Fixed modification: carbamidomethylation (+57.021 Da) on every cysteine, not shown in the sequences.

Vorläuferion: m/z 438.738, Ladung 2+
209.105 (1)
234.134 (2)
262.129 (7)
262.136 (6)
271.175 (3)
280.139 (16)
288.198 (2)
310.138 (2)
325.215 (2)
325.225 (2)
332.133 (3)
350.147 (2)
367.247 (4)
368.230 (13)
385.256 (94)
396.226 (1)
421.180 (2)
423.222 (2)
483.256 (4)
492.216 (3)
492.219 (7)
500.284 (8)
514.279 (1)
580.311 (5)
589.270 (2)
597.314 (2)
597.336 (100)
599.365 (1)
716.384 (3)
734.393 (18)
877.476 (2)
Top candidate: AAHPDPIR (confidence 99%)
PTMs: none; Calculated mass: 875.4613 Da; Explained intensity: 92%; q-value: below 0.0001; Species: Caulobacter vibrioides; Order not fixed by the main ion series: I7-R8
Peak labels:
288.198: y2
385.256: y3
500.284: y4
597.336: y5
734.393: y6
280.139: b3
492.219: b5
589.270: b6
271.175: y2-NH3
367.247: y3-H2O
368.230: y3-NH3
483.256: y4-NH3
580.311: y5-NH3
716.384: y6-H2O
262.129: b3-H2O
209.105: int AH
310.138: int PDP
350.147: int HPD
421.180: int AHPD
423.222: int PDPI

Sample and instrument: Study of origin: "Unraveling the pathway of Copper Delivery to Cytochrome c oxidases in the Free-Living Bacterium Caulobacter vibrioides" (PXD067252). In terms of species, the sample is from Caulobacter vibrioides NA1000. Sample details: strain: NA1000; material: whole cells. For digestion, trypsin was used. The peptides were measured on timsTOF Pro.